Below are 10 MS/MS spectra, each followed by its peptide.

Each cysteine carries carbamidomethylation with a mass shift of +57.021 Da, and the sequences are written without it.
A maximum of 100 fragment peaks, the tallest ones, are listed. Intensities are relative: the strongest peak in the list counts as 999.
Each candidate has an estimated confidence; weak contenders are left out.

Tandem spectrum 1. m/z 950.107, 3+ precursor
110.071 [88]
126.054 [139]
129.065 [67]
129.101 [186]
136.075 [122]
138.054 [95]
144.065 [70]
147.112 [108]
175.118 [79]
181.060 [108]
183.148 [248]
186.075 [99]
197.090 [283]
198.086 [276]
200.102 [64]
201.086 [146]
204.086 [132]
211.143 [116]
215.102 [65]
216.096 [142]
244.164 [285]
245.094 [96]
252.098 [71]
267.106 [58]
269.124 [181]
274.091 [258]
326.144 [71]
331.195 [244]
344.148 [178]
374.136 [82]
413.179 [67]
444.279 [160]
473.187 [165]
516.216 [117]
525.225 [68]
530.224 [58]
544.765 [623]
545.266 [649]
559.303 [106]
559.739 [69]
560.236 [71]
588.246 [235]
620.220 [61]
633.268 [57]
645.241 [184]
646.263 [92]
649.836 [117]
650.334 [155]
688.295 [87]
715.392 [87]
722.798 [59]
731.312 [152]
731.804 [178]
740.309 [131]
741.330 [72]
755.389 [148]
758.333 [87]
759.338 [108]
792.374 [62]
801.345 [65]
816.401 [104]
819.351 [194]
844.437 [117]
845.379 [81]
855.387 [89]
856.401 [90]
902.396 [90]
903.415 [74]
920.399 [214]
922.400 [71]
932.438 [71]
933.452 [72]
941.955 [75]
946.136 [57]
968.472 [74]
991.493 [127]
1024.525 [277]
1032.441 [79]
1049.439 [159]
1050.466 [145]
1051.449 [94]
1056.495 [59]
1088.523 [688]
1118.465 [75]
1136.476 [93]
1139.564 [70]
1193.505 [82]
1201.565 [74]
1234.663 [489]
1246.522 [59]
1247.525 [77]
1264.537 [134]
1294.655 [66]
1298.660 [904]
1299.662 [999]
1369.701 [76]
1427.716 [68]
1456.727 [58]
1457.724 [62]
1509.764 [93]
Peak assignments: 1299.662: y12+ isotope; 1298.660: y12+; 1088.523: y10+; 545.266: y10++ isotope; 544.765: y10++; 1234.663: y12-CH4SO+; 244.164: y2+; 197.090: b2-H2O+; 1024.525: y10-CH4SO+; 198.086: internal QS-H2O; 183.148: internal PL-CO; 331.195: y3+; 588.246: b11-H2O++; 920.399: b8+; 819.351: b7+; 129.101: y1-H2O+; 344.148: b3+; 731.804: b14-NH3++; 473.187: b4+; 444.279: y4+; 1049.439: b9+; 650.334: y12++ isotope; 731.312: b14-H2O++; 201.086: internal AE; 216.096: internal QS; 1264.537: b12+; 740.309: b14++; 516.216: b9-H2O++; 844.437: y8+; 649.836: y12++; 211.143: internal PL; 147.112: y1+; 559.303: y5+; 245.094: internal PM(ox); 1136.476: b10+; 856.401: b8-CH4SO+; 902.396: b8-H2O+; 715.392: y7+; 374.136: internal PM(ox)E; 1193.505: b11+; 1247.525: b12-H2O+ isotope; 1369.701: y13+; 1118.465: b10-H2O+; 560.236: b10-H2O++ isotope; 144.065: b1+; 559.739: b10-H2O++; 525.225: b9++; 129.065: internal GA; 801.345: b7-H2O+; 215.102: b2+; 200.102: internal AQ; 1457.724: y14+ isotope; 620.220: b5+; 1246.522: b12-H2O+; 530.224: internal PM(ox)EGV; 1456.727: y14+
Rank 1: (ac)-TAEEM(ox)KATESGAQSAPLPM(ox)EGVDISPK
How sure: probable
Calculated monoisotopic mass: 2847.3154 Da
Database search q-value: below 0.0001
Protein match: Peptidyl-prolyl cis-trans isomerase FKBP4 (FKBP4, Q02790)

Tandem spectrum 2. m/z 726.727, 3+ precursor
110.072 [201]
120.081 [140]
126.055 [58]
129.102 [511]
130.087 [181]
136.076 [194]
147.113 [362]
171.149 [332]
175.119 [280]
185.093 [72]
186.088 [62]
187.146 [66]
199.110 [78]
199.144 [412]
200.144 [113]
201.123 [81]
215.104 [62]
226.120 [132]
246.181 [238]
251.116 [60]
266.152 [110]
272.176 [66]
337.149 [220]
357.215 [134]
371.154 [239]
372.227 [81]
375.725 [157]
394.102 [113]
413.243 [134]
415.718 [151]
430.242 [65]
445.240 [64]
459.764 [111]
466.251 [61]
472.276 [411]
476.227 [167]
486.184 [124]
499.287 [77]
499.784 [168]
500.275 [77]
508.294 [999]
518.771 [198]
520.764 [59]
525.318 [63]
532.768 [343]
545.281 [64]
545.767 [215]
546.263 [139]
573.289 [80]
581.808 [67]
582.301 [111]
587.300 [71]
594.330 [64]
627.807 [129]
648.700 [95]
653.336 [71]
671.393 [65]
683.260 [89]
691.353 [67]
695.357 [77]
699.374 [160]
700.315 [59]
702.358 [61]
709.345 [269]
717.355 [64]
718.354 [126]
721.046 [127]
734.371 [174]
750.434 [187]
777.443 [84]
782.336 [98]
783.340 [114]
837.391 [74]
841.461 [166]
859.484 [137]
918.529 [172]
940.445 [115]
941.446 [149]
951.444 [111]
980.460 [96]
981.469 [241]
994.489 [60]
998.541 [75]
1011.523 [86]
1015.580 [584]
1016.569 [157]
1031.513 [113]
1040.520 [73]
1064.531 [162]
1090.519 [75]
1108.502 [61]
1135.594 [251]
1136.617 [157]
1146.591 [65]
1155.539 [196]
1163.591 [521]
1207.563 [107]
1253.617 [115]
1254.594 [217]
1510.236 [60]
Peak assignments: 508.294: y9++; 1015.580: y9+; 1163.591: b10+; 532.768: b9++; 175.119: y1+; 1135.594: a10+; 110.072: immonium H; 750.434: y6+; 918.529: y8+; 499.784: y9-NH3++; 476.227: b8++; 1064.531: b9+; 375.725: y6++; 120.081: immonium F; 721.046: precursor-NH3+++; 582.301: b10++; 951.444: b8+; 459.764: y8++; 266.152: internal PPA; 777.443: y14++; 573.289: b10-H2O++; 998.541: y9-NH3+; 837.391: b7+; 671.393: y12++; 525.318: y4+
Rank 1: FSPHRPDNLVPPAPQPPRR
How sure: secure
Calculated monoisotopic mass: 2177.1606 Da
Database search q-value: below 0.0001
Protein match: Thrombospondin type-1 domain-containing protein 4 (THSD4, Q6ZMP0)

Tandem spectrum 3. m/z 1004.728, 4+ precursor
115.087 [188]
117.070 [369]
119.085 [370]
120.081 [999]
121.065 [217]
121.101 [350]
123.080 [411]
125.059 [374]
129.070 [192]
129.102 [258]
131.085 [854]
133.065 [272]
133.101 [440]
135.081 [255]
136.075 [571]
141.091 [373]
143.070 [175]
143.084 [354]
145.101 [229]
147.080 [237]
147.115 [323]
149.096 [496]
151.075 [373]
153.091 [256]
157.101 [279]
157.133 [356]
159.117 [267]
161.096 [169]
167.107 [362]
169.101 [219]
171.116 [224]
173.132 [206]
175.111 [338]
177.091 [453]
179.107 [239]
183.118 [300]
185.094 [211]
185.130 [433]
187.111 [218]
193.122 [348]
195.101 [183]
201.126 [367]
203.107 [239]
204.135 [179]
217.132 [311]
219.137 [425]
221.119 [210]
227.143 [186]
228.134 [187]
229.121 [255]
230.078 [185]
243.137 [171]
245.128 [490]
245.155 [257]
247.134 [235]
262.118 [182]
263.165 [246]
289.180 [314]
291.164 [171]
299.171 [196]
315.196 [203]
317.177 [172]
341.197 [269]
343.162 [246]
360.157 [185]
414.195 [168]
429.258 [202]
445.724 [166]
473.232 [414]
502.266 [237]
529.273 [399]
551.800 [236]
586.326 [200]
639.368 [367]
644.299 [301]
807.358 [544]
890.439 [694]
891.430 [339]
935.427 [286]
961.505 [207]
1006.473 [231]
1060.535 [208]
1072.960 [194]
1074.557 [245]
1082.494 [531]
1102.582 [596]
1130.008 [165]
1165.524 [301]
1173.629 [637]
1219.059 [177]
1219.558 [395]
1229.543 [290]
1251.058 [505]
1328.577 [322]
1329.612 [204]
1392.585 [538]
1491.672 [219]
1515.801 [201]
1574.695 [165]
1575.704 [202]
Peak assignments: 120.081: immonium F; 890.439: b9+; 1173.629: b12+; 1102.582: b11+; 136.075: immonium Y; 807.358: y7+; 1392.585: y11+; 1082.494: y9+; 1251.058: y20++; 529.273: y5+; 1219.558: y20-CH4SO++ isotope; 143.084: b2+; 147.115: y1+; 644.299: y6+; 1165.524: y10-CH4SO+; 1229.543: y10+; 935.427: y8+; 341.197: y3+; 129.102: y1-H2O+; 343.162: internal IND; 502.266: b10++; 551.800: b11++; 1491.672: y12+; 187.111: y2-NH3+; 1575.704: y13-CH4SO+ isotope; 1515.801: b15+; 586.326: internal PFIDL; 299.171: internal AIN; 115.087: a2+; 360.157: internal DPF; 204.135: y2+; 1219.059: y20-CH4SO++; 445.724: b9++; 1574.695: y13-CH4SO+
Rank 1: AAFNSGKVDIVAINDPFIDLNYM(ox)VYM(ox)FQYDSTHGK
How sure: secure
Calculated monoisotopic mass: 4014.8808 Da
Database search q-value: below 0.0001
Protein match: Glyceraldehyde-3-phosphate dehydrogenase (GAPDH, P04406)

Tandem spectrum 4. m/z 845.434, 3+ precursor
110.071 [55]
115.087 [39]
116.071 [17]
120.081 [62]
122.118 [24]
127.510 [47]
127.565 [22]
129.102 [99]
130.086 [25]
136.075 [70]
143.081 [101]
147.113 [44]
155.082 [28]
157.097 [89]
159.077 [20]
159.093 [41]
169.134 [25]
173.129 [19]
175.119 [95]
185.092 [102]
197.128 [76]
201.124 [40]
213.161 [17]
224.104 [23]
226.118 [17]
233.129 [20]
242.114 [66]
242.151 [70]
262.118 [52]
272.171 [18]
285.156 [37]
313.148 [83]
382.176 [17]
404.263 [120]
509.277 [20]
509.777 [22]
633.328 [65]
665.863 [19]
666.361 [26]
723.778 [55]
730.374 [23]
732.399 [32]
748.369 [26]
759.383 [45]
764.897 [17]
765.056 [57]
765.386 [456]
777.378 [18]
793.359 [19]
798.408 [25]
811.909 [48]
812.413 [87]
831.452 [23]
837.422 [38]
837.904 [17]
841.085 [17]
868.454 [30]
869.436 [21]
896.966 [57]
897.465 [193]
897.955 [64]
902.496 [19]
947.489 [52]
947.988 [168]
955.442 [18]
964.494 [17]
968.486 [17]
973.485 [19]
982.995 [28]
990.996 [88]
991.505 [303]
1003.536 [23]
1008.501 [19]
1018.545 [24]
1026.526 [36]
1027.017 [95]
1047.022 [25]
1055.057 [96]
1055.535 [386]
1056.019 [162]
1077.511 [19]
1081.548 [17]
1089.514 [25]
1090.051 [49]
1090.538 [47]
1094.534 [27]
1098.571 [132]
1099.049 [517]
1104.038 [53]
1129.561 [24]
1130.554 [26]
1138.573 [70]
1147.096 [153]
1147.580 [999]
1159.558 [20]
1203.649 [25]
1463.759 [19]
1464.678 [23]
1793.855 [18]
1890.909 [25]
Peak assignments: 1147.096: y21++; 404.263: y3+; 143.081: b2+; 175.119: y1+; 990.996: y17++; 812.413: y13++ isotope; 242.151: b3+; 136.075: immonium Y; 1138.573: y21-NH3++; 633.328: y5+; 765.056: y21+++; 896.966: y15++; 947.489: y16++; 1090.051: y20-NH3++; 811.909: y13++; 115.087: a2+; 1026.526: y18++; 868.454: y14++; 748.369: y6+; 666.361: y11++ isotope; 1129.561: y9-NH3+; 730.374: y12++; 509.777: y8++ isotope; 509.277: y8++; 1008.501: b20++; 665.863: y11++
Rank 1: AAVPSGASTGIYEALELRDNDKTR
How sure: secure
Calculated monoisotopic mass: 2533.2772 Da
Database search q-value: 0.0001
Protein match: Alpha-enolase (ENO1, P06733)

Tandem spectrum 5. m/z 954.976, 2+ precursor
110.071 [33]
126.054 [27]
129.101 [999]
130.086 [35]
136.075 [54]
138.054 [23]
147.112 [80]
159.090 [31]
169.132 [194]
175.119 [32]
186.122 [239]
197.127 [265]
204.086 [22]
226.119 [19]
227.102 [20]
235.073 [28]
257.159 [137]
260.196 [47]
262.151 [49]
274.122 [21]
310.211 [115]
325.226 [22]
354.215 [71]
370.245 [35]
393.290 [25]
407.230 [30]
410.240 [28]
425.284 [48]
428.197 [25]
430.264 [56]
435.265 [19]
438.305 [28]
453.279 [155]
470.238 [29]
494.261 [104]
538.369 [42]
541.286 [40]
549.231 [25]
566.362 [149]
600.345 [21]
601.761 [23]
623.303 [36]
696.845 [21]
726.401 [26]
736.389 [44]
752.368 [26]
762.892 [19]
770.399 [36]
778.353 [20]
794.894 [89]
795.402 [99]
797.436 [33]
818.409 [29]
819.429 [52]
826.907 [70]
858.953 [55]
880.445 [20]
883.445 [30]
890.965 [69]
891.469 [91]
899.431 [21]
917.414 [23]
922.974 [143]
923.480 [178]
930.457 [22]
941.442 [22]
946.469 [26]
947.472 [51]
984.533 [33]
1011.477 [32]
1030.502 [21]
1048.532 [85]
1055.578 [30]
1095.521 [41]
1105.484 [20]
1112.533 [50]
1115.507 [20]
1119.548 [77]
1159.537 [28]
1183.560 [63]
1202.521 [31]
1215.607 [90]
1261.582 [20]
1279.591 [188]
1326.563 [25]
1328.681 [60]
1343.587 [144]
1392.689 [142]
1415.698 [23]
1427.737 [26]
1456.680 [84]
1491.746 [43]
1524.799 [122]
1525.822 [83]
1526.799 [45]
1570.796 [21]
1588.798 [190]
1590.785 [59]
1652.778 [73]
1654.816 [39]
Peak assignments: 129.101: y1-H2O+; 1588.798: y14-CH4SO+; 1279.591: y11-CH4SO+; 923.480: precursor-CH4SO++ isotope; 453.279: b5+; 566.362: b6+; 1343.587: y11+; 922.974: precursor-CH4SO++; 257.159: b3+; 310.211: internal PVI; 494.261: y4+; 1048.532: y9-CH4SO+; 1456.680: y12+; 147.112: y1+; 1652.778: y14+; 354.215: b4+; 826.907: y14++; 1183.560: y10+; 430.264: y4-CH4SO+; 819.429: y7-CH4SO+; 1112.533: y9+; 425.284: a5+; 260.196: y2+; 736.389: y6+; 1491.746: y13-CH4SO+; 538.369: a6+; 623.303: y5+; 130.086: y1-NH3+; 797.436: b8+; 1011.477: y8+; 407.230: y3+; 470.238: internal PVIC; 438.305: internal KPVI; 946.469: precursor-NH3++; 726.401: b7+; 1326.563: y11-NH3+; 1415.698: b13+; 435.265: b5-H2O+
Rank 1: AGKPVICATQM(ox)LESM(ox)IK
How sure: probable
Calculated monoisotopic mass: 1907.9519 Da
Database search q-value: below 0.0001
Protein match: Pyruvate kinase PKM (PKM, P14618)

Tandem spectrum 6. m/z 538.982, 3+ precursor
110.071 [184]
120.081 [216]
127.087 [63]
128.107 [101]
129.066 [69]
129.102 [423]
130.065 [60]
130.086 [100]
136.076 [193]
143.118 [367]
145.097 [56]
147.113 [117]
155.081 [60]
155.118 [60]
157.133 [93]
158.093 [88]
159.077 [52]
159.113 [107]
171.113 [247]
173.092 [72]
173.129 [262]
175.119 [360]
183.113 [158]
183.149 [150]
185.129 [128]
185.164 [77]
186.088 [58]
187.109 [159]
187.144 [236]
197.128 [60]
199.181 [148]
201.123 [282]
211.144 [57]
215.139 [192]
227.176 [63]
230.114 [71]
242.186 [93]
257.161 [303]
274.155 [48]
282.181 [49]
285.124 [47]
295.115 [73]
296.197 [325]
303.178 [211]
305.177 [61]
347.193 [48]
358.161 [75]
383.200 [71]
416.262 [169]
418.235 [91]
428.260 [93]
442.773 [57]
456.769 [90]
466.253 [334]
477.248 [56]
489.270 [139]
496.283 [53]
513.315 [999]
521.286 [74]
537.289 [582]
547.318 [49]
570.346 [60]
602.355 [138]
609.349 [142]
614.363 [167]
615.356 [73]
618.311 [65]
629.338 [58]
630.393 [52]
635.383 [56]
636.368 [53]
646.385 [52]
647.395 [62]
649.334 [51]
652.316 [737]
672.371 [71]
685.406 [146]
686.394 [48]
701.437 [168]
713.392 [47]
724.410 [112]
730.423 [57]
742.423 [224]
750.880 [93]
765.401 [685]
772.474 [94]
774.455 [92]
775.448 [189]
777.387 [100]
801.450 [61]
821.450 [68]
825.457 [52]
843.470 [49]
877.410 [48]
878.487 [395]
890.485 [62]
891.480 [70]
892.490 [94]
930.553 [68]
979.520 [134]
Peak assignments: 513.315: y5+; 143.118: a2+; 175.119: y1+; 257.161: y5++; 171.113: b2+; 742.423: y8+; 120.081: immonium F; 303.178: y3+; 416.262: y4+; 701.437: b7+; 614.363: y6+; 685.406: y7+; 724.410: y8-H2O+; 772.474: b8+; 428.260: b9-H2O++; 456.769: b10-H2O++; 158.093: y1-NH3+; 230.114: internal ATG; 930.553: b10+; 496.283: y5-NH3+; 825.457: y9-H2O+; 630.393: b6+; 843.470: y9+; 282.181: internal PIA
Rank 1: AVLKFAAATGATPIAGR
How sure: secure
Calculated monoisotopic mass: 1613.9253 Da
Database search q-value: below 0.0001

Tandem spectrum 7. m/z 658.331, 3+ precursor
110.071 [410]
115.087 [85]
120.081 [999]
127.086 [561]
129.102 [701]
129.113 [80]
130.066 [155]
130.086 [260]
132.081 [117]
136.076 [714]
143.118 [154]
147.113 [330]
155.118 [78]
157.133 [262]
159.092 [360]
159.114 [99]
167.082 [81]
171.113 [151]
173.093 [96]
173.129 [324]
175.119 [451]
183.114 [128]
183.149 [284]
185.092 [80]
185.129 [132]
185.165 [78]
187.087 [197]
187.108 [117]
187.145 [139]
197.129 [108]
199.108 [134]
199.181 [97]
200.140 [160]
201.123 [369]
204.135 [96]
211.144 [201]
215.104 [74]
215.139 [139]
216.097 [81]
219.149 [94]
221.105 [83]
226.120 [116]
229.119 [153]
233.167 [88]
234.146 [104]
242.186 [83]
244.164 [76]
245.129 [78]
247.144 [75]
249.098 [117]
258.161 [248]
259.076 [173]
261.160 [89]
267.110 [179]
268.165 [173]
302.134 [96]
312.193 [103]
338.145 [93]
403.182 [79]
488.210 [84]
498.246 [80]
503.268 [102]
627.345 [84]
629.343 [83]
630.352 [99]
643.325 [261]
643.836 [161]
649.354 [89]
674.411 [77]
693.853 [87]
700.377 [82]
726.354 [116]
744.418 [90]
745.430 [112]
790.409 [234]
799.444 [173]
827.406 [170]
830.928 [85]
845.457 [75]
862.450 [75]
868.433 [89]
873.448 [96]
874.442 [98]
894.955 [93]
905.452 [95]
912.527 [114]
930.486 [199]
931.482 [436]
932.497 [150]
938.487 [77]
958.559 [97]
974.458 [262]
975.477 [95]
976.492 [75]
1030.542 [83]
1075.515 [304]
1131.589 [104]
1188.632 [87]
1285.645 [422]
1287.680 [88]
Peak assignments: 120.081: immonium F; 175.119: y1+; 1285.645: y11+; 110.071: immonium H; 159.092: immonium W; 1075.515: y9+; 974.458: y8+; 643.325: y11++; 258.161: a2+; 827.406: y7+; 726.354: y6+; 312.193: internal TPL; 302.134: internal SDV; 693.853: y12++; 488.210: b4+; 129.113: immonium R; 498.246: y4+; 403.182: internal SDVT
Rank 1: VWSDVTPLTFTEVHEGR
How sure: secure
Calculated monoisotopic mass: 1971.9690 Da
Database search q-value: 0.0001
Protein match: Stromelysin-3 (MMP11, P24347)

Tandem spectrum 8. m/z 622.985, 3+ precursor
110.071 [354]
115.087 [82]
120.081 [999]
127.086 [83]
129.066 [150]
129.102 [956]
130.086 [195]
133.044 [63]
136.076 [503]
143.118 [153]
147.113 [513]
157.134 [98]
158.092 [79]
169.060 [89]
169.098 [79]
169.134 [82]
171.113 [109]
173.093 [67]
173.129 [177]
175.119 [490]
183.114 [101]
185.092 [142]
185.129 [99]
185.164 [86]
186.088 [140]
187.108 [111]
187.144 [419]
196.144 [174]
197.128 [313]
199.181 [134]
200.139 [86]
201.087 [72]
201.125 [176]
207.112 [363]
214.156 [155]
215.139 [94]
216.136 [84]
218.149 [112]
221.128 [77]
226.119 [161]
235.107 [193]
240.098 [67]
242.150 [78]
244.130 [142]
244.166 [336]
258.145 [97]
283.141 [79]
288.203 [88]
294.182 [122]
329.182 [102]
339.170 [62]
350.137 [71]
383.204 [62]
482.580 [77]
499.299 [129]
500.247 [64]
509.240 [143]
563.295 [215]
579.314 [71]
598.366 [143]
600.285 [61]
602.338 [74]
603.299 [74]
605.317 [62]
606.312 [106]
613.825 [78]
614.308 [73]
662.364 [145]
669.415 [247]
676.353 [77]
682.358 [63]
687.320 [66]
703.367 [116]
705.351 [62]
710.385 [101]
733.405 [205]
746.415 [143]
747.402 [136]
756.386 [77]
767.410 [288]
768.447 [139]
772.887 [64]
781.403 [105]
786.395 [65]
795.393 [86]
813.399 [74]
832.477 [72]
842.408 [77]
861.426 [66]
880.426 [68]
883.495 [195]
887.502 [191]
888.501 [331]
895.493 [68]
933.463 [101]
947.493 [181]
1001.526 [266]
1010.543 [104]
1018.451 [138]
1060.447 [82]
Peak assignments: 120.081: immonium F; 175.119: y1+; 563.295: y4+; 733.405: y6+; 883.495: y8-CH4SO+; 947.493: y8+; 214.156: a2+; 662.364: y5+; 509.240: b9-H2O++; 598.366: y5-CH4SO+; 1018.451: b9-NH3+; 499.299: y4-CH4SO+; 781.403: y14-CH4SO++; 329.182: a3+; 288.203: y2+; 158.092: y1-NH3+; 242.150: b2+; 603.299: b11++; 813.399: y14++; 832.477: y7+; 687.320: b6-H2O+; 861.426: y15-NH3++; 682.358: y12++; 339.170: b3-H2O+; 600.285: b5-H2O+
Rank 1: QLDFNSSKDVAVM(ox)QLR
How sure: secure
Calculated monoisotopic mass: 1865.9305 Da
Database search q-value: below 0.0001
Protein match: Coatomer subunit alpha (COPA, P53621)

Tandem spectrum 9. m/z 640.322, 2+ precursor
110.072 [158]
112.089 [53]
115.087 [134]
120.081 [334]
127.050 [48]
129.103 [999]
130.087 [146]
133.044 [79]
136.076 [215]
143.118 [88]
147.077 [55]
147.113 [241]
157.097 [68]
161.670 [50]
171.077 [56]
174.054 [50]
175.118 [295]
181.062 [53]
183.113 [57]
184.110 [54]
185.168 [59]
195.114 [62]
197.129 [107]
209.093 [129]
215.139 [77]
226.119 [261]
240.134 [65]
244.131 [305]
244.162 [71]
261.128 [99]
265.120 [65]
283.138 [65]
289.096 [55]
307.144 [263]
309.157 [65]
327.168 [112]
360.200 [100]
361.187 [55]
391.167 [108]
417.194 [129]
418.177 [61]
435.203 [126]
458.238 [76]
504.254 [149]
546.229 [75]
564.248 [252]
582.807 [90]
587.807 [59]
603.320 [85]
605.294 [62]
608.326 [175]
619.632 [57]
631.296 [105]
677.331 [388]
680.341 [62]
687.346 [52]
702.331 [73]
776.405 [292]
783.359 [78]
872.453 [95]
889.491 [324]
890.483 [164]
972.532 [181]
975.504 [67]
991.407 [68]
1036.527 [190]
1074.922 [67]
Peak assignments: 129.103: y1-H2O+; 677.331: y5+; 889.491: y7+; 244.131: b2+; 776.405: y6+; 307.144: y2+; 226.119: b2-H2O+; 564.248: y4+; 147.113: y1+; 1036.527: y8+; 608.326: precursor-CH4SO++; 504.254: b4+; 130.087: y1-NH3+; 417.194: y3-H2O+; 435.203: y3+; 327.168: b3-CH4SO+; 391.167: b3+; 872.453: y7-NH3+; 582.807: y9++; 603.320: b5+; 133.044: immonium C(cam); 546.229: y4-H2O+; 418.177: y3-NH3+
Rank 1: DKM(ox)LVIEQCK
How sure: secure
Calculated monoisotopic mass: 1278.6312 Da
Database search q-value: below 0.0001
Protein match: T-complex protein 1 subunit epsilon (CCT5, P48643)

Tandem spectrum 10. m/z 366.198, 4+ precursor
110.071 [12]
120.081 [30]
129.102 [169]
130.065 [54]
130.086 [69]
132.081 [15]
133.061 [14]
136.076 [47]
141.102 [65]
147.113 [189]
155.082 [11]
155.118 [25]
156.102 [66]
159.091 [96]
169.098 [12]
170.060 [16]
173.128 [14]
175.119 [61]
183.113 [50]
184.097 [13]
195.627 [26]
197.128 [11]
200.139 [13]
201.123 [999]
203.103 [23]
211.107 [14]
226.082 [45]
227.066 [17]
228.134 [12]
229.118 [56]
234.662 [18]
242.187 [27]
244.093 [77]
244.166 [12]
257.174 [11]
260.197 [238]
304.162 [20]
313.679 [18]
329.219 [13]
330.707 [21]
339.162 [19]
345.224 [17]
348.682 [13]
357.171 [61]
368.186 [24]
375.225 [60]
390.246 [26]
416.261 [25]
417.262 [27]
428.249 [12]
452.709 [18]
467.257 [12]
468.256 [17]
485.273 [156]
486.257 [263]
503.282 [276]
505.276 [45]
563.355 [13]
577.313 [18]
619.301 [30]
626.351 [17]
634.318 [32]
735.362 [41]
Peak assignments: 159.091: immonium W; 175.119: y1+; 505.276: y4+; 735.362: y6+; 634.318: y5+; 242.187: b2+; 390.246: y3+; 195.627: y3++; 368.186: y6++; 452.709: y7-NH3++; 329.219: a3+; 169.098: y4+++
Rank 1: IKDIAWTEDSKR
How sure: probable
Calculated monoisotopic mass: 1460.7623 Da
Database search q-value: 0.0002
Protein match: WD repeat-containing protein 1 (WDR1, O75083)

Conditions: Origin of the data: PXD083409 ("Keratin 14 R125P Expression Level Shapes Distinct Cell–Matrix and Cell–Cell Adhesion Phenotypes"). The sample originates from Homo sapiens. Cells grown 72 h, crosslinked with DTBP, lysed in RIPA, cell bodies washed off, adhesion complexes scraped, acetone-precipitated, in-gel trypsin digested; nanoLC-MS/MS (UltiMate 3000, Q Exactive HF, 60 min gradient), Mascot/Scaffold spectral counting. Recorded for this sample: material: integrin adhesion complexes from keratinocytes; time: 72 h culture; extract: DTBP-crosslinked integrin adhesion complex isolation, in-gel trypsin digestion. Protease used: trypsin. The mass spectrometer was Q Exactive HF.